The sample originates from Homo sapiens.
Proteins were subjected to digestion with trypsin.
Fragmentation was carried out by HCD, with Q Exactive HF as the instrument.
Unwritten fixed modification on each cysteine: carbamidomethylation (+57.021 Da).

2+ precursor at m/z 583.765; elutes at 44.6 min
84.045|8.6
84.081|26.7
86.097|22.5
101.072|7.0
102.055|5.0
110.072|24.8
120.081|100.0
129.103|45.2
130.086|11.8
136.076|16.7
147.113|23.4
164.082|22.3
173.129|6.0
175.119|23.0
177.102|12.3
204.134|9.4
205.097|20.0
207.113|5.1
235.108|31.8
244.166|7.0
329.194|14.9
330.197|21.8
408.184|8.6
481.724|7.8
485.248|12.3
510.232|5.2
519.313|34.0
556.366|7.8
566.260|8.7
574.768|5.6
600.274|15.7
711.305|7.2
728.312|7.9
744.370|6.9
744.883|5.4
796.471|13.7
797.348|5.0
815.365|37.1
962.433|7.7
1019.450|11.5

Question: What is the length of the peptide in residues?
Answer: Length: 11 residues.

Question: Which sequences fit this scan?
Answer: FGFSQDSGHGK - 99%

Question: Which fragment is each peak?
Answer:
84.045: imm(Q-NH3)
84.081: imm(K-NH3)
101.072: imm(Q)
110.072: imm(H)
120.081: imm(F)
129.103: y1-H2O
130.086: y1-NH3
147.113: y1
177.102: a2
204.134: y2
205.097: b2
207.113: FS-CO internal
235.108: FS internal
408.184: y8^2+
481.724: y9^2+
485.248: y5
510.232: y10^2+
600.274: y6
711.305: y7-NH3
797.348: y8-H2O
815.365: y8
962.433: y9
1019.450: y10

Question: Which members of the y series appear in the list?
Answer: y1, y2, y5, y6, y8, y9 and y10.